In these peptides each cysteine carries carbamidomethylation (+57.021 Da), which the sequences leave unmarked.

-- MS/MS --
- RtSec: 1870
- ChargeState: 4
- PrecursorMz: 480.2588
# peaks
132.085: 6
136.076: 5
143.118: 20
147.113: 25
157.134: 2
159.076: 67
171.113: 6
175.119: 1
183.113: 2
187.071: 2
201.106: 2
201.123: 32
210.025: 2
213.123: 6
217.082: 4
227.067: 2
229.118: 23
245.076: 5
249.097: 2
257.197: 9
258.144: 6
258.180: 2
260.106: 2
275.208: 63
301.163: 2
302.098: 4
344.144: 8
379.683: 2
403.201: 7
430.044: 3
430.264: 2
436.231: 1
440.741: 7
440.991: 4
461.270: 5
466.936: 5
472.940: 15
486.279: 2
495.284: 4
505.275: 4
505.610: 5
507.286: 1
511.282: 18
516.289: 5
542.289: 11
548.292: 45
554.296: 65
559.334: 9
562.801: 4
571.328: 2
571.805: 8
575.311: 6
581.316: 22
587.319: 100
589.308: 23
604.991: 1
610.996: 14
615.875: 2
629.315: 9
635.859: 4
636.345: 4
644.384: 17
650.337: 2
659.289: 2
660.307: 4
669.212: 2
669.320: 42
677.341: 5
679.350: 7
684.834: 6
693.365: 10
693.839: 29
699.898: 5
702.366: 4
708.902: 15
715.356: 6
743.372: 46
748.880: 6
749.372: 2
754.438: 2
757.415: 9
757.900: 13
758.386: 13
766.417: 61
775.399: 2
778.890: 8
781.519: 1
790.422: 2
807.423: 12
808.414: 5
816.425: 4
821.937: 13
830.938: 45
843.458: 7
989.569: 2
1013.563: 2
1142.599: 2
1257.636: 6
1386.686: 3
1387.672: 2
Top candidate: SIGEKTEASLVWFTPPR [very weak]
Matched peaks: 587.319 y10++; 554.296 y14+++; 766.417 y13++; 830.938 y14++; 201.123 b2; 511.282 y13+++; 610.996 y16+++; 757.900 y13-NH3++; 821.937 y14-H2O++; 693.365 y12-H2O++; 757.415 y13-H2O++; 258.144 b3; 702.366 y12++; 183.113 b2-H2O; 775.399 b14++; 175.119 y1

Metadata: This sample is of Homo sapiens origin. Sample details: strain: HEK293T; material: cells; genotype: FLAG-KAP1 overexpression. Protease for the digest: trypsin. For these measurements the instrument was Q Exactive and fragmentation was done by HCD.